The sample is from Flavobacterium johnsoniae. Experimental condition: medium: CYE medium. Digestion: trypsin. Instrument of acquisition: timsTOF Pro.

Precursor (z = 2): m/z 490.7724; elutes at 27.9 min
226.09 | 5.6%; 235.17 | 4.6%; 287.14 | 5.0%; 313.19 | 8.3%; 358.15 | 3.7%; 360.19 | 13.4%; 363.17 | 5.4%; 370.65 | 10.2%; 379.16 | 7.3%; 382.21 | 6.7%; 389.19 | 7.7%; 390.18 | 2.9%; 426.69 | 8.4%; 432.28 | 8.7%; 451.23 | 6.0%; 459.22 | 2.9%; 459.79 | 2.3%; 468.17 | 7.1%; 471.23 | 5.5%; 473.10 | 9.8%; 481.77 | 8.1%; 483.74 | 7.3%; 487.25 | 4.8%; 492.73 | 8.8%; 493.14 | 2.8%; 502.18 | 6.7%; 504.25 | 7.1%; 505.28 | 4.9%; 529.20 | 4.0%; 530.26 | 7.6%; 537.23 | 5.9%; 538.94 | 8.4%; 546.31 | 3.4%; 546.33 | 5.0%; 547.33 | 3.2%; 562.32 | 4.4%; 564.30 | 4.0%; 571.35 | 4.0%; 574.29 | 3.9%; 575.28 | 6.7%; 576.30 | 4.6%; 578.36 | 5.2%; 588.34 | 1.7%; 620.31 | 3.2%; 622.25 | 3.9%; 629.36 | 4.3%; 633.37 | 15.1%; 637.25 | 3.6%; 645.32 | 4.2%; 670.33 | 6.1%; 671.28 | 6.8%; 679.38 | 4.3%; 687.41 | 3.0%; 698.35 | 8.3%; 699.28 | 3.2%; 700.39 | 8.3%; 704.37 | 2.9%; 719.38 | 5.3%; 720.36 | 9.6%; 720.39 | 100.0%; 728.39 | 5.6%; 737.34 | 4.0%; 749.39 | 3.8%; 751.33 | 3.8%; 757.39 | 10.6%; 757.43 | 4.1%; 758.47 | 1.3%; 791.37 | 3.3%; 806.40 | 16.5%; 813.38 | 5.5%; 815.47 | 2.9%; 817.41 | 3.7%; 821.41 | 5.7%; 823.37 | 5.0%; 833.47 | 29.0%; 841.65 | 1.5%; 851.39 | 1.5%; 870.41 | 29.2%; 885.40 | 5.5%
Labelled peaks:
y4: 432.28
y5 +N: 546.33
y6 +S: 633.37
y7 +S: 720.39
y8 +I: 833.47
y8-H2O: 815.47
b8-NH3: 817.41
parent-H2O++: 481.77
internal NVV: 313.19
Leading candidate: FISSNVVSK
Chance of being right: 99%
PTMs: none
Formula: C44H73N11O14
Monoisotopic mass: 979.5338 Da
Precursor mass error: -3.7 ppm